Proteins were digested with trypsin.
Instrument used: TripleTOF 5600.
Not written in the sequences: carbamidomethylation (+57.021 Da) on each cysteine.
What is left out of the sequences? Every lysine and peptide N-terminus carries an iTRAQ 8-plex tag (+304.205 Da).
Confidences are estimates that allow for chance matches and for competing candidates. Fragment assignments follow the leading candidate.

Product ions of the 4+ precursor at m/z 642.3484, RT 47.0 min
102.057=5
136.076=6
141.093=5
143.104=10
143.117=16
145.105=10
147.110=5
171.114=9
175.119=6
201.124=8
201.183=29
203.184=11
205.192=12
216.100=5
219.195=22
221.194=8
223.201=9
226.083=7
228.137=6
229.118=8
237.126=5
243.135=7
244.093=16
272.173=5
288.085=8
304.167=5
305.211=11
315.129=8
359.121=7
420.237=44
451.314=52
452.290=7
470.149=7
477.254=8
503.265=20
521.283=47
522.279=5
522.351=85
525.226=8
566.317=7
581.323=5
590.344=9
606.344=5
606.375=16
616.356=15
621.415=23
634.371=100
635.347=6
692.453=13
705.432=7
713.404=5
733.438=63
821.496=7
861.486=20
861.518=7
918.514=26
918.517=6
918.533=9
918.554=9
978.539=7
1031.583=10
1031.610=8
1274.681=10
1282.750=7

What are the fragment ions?
y1 +K (451.314), y2 +A (522.351), y3 +V (621.415), y4 +A (692.453), y5 +E (821.496), b1 +D (420.237), b2 +T (521.283), b3 +L (634.371), b4 +V (733.438), b5 +Q (861.486), b6 +G (918.517), b7 +L (1031.610), b9 +NE (1274.681), b2-H2O (503.265), b3-H2O (616.356), a3 (606.375), DL-CO internal (201.124), DL internal (229.118), NE internal (244.093), NEA internal (315.129), cleaved tag (305.211)

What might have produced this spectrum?
DTLVQGLNEAGDDLEAVAK, 0.99

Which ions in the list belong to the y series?
y1, y2, y3, y4 and y5.

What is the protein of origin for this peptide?
eIF5-mimic protein 1 (BZW2, A0ABI7VZR8), residues 115 to 133.